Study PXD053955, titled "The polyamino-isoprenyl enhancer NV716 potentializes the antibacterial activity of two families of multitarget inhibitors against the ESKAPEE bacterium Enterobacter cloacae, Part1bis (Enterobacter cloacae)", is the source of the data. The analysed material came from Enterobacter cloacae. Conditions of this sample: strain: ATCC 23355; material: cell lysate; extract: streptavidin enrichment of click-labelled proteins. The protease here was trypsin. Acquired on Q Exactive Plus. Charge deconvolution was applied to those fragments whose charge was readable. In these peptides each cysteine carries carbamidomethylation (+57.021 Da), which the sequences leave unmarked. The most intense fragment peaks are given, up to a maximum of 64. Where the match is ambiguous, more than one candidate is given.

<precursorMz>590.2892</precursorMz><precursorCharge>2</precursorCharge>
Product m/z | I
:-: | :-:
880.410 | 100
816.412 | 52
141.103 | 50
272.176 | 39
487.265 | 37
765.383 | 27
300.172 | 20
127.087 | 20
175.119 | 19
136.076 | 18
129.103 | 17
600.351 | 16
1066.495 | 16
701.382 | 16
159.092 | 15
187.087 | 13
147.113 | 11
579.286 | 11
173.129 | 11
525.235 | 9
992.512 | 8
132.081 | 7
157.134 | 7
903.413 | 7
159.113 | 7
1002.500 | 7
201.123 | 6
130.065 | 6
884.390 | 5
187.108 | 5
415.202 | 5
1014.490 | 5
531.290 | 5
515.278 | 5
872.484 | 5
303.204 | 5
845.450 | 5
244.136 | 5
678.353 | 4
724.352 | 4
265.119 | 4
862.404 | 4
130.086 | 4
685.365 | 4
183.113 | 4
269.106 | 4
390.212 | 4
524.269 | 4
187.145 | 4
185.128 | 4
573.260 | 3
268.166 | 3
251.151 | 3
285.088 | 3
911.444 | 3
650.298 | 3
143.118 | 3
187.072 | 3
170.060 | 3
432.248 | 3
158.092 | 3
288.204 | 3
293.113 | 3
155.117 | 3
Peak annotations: y1-H2O = 129.103; y1-NH3 = 130.086; y1 = 147.113; imm. W = 159.092; a2 = 272.176; b2 = 300.172; y3 = 303.204; b3 = 415.202; y4 = 432.248; y9-NH3^2+ = 525.235; y5 = 579.286; y6 = 678.353; y7-CH4SO = 701.382; y7 = 765.383; y8-CH4SO = 816.412; y8-H2O = 862.404; y8 = 880.410; y9-CH4SO = 1002.500; y9 = 1066.495
Rank 1: LWDSVM[Oxidation]EGVK, probability 99%
Molecular formula: C52H82N12O17S | Cleavages seen: 8 of 9 | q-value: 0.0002 | Neutral mass: 1178.564 Da